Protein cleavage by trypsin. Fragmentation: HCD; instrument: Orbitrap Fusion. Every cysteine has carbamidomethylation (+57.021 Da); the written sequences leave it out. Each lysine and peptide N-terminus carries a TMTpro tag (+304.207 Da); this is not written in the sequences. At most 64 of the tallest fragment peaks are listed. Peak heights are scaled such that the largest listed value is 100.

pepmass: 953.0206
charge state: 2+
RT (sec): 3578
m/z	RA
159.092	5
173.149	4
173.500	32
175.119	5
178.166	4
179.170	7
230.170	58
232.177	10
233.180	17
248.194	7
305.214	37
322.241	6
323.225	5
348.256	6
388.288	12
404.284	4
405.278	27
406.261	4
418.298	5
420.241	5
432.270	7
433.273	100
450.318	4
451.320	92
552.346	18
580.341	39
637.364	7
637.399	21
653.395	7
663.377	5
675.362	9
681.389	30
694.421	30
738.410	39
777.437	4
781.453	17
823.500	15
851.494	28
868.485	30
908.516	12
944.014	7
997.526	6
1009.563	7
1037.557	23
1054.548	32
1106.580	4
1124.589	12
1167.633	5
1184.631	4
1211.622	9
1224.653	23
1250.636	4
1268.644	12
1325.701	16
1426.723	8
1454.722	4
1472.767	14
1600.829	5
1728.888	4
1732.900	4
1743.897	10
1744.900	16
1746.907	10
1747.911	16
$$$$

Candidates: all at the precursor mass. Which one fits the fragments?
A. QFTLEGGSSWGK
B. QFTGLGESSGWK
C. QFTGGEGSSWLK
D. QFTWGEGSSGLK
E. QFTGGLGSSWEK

B, namely QFTGLGESSGWK.

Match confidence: 99%
Matched peaks:
| m/z | ion |
|---|---|
| 159.092 | immonium W |
| 305.214 | cleaved tag |
| 405.278 | a1 |
| 433.273 | b1 |
| 451.320 | y1 |
| 552.346 | a2 |
| 580.341 | b2 |
| 637.399 | y2 |
| 653.395 | a3 |
| 663.377 | b3-H2O |
| 681.389 | b3 |
| 694.421 | y3 |
| 738.410 | b4 |
| 781.453 | y4 |
| 823.500 | a5 |
| 851.494 | b5 |
| 868.485 | y5 |
| 908.516 | b6 |
| 944.014 | p-H2O++ |
| 997.526 | y6 |
| 1009.563 | a7 |
| 1037.557 | b7 |
| 1054.548 | y7 |
| 1106.580 | b8-H2O |
| 1124.589 | b8 |
| 1167.633 | y8 |
| 1211.622 | b9 |
| 1224.653 | y9 |
| 1250.636 | b10-H2O |
| 1268.644 | b10 |
| 1325.701 | y10 |
| 1426.723 | a11 |
| 1454.722 | b11 |
| 1472.767 | y11 |